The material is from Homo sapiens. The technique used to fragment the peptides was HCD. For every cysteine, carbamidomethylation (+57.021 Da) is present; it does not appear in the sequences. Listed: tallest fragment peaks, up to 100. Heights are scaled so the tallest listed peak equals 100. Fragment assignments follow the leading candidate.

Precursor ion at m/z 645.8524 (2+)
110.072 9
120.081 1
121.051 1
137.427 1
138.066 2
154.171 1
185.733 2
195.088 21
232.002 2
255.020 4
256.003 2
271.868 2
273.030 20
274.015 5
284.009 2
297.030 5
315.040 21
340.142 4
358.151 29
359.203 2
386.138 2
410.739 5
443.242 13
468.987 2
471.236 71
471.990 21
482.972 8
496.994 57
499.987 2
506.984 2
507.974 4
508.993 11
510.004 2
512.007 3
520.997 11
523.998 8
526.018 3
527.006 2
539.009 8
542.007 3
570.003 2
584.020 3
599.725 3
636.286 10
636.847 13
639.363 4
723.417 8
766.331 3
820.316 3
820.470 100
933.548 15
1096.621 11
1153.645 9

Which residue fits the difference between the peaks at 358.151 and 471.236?
Gap: 113.085 | Match: leucine or isoleucine (L/I) | Residue mass: 113.084

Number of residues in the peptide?
A total of 12 residues.

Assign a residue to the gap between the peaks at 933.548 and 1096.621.
Gap of 163.073 observed, consistent with residue mass 163.063 for tyrosine (Y).

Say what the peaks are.
359.203 = y3, 723.417 = y7, 820.470 = y8, 410.739 = y8 2+, 933.548 = y9, 1096.621 = y10, 1153.645 = y11, 195.088 = b2, 358.151 = b3, 471.236 = b4, 340.142 = b3-H2O, 443.242 = a4, 636.847 = prec-H2O 2+, 110.072 = imm H

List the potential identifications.
HGYLPPPGIPSR [firm]

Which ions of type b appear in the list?
b2, b3 and b4.

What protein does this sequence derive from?
BTB/POZ domain-containing protein KCTD3 (KCTD3, Q9Y597), residues 126 to 137.

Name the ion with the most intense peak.
m/z 820.470 is y8: the last 8 residues (PPPGIPSR), charge 1+.

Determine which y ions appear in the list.
y3, y7, y8, y9, y10 and y11.